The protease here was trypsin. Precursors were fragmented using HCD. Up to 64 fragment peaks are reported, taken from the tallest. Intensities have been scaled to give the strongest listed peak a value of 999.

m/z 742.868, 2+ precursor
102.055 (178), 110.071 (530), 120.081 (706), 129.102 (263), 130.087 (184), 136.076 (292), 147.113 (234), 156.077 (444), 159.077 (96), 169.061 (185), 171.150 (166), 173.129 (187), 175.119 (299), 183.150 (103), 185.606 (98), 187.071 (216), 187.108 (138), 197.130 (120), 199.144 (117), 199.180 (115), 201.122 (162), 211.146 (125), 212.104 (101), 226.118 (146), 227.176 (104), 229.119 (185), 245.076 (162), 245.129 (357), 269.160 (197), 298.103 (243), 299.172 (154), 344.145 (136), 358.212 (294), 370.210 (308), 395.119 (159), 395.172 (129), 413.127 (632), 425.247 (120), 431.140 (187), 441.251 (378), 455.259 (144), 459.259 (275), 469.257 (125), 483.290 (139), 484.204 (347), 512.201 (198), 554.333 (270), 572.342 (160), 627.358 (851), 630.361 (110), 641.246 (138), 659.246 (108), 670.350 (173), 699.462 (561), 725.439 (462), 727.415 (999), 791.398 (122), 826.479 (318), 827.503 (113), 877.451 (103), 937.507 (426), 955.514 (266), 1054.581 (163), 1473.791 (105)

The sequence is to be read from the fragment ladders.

A precursor at m/z 742.868 with charge 2+ means a neutral mass of 1483.721 Da.

Starting from water plus a proton (19.018), the y series reads from the C-terminus:
y1 156.077: +137.059 = H
y2 269.160: +113.083 = L/I
y3 370.210: +101.050 = T
y4 483.290: +113.080 = L/I
y5 630.361: +147.071 = F
y6 727.415: +97.054 = P
y7 826.479: +99.064 = V
y8 955.514: +129.035 = E
y9 1054.581: +99.067 = V
Mass difference, last y ion to MH+: 430.15 = a gap, left open

Here is the b series, read from the N-terminus and starting from a proton (1.007):
b(n) 187.071: +186.064 = a gap that could be W, or A + D, or E + G
b(n) 431.140: +244.069 = a gap that could be D + E, or M(+15.99) + P
b(n) 659.246: +228.106 = a gap that could be D + L/I, or E + V, or M + P

Partial sequence: {186.064}{244.069}VEVPFLTLH. Read L as L or I.

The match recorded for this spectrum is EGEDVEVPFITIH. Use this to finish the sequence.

186.064 Da is EG, whose residues add up to 186.064.
244.069 Da is ED, whose residues add up to 244.070.
The peptide's calculated mass is 1483.719 Da.

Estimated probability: 99%
Fragment matches:
  156.077 y(1)
  269.160 y(2)
  370.210 y(3)
  483.290 y(4)
  630.361 y(5)
  727.415 y(6)
  826.479 y(7)
  955.514 y(8)
  1054.581 y(9)
  187.071 b(2)
  431.140 b(4)
  659.246 b(6)
  937.507 y(8)-H2O
  469.257 y(8)-H2O++
  169.061 b(2)-H2O
  298.103 b(3)-H2O
  413.127 b(4)-H2O
  512.201 b(5)-H2O
  641.246 b(6)-H2O
  102.055 a(1)
  159.077 a(2)
  197.130 int VP
  201.122 int VE-CO
  229.119 int VE
  245.076 int ED
  245.129 int PF
  344.145 int EDV
  358.212 int PFI
  459.259 int PFIT
  572.342 int PFITI
  110.071 immonium H
  120.081 immonium F